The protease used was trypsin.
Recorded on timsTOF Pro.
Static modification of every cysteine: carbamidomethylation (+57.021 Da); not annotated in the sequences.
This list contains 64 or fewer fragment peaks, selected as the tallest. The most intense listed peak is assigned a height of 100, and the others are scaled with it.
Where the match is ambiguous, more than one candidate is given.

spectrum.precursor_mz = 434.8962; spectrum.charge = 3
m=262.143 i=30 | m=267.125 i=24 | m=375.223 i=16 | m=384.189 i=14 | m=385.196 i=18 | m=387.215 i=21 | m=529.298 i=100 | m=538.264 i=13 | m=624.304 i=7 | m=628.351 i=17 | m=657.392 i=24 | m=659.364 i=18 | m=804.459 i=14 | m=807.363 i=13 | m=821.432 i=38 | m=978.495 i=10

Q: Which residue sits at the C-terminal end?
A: K, that is, lysine.

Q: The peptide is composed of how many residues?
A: 11 residues in total.

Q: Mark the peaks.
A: 529.298 y5 | 262.143 y2 | 657.392 y6 | 375.223 y3 | 804.459 y7

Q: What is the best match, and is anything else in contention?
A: TYAYFKPGIDK (99%)

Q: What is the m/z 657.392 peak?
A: m/z 657.392 is y6: the last 6 residues (KPGIDK), charge 1+.

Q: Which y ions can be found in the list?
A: y2, y3, y5, y6 and y7.

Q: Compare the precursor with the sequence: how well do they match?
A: The expected m/z is 434.8958, making the error +0.9 ppm.